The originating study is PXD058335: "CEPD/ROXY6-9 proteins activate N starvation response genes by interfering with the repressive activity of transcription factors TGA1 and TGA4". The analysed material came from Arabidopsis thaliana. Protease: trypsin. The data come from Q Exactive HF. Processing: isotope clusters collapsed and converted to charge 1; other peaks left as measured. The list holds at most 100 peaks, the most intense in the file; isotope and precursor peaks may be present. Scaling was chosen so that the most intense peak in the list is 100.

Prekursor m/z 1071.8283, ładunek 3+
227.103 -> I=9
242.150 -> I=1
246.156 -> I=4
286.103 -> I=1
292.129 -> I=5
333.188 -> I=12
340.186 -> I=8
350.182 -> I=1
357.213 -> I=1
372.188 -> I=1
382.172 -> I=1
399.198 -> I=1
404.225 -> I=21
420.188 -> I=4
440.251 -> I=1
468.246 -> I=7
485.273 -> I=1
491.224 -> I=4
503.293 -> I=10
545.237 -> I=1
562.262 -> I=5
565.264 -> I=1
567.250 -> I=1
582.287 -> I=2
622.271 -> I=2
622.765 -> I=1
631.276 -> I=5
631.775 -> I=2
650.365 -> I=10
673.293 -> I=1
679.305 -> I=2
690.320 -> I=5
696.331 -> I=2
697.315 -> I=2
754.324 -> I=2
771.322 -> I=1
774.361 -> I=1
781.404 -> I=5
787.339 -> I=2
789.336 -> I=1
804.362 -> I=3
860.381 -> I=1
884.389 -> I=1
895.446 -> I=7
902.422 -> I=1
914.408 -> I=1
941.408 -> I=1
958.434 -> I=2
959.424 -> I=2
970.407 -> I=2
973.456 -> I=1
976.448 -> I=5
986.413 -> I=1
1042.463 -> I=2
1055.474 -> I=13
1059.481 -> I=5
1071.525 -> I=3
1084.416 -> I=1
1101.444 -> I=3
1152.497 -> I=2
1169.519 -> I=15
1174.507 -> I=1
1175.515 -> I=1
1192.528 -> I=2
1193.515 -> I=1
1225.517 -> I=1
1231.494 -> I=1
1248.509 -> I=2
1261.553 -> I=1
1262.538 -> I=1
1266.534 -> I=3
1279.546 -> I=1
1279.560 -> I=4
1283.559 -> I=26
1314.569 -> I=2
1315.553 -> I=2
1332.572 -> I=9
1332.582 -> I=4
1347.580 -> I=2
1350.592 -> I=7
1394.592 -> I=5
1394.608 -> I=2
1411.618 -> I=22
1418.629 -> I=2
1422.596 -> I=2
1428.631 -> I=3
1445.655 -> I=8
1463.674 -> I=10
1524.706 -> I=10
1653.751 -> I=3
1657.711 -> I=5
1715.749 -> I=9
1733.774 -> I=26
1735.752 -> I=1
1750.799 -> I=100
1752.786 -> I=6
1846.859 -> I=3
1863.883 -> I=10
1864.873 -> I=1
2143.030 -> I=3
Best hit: YQQAAQNATTDSALPELQNNC[+57.0215]NMFVASAR
Match probability: 99%
Modified residues: carbamidomethylation on C21 | Precursor mass error: +0.5 ppm
Annotated peaks: y15 1750.799, y11 1283.559, y15-17 1733.774, y12 1411.618, y4 404.225, y10 1169.519, y9 1055.474, y3 333.188, y16 1863.883, y13 1524.706, y5 503.293, b14 1463.674, y6 650.365, PE internal 227.103, b14-18 1445.655, LPE internal 340.186, PELQ internal 468.246, y8 895.446, b13 1350.592, y12-17 1394.592, b5 562.262, b6 690.320, b2 292.129, b9 976.448, b10-18 1059.481, y7 781.404, b4 491.224, b3 420.188, b13-18 1332.582, y2 246.156, b12 1279.560, y11-17 1266.534, b7 804.362, y14 1653.751, y16-17 1846.859, PELQN internal 582.287, b7-17 787.339, b9-17 959.424, b11 1192.528, PELQNN internal 696.331, y10-17 1152.497, y12-18^2 697.315, b9-18 958.434, b12-18 1261.553, b11-18 1174.507, QQAA internal 399.198, b12-17 1262.538, b11-18 13C 1175.515, y16 13C 1864.873, LQ internal 242.150, b6-17 673.293, b5-17 545.237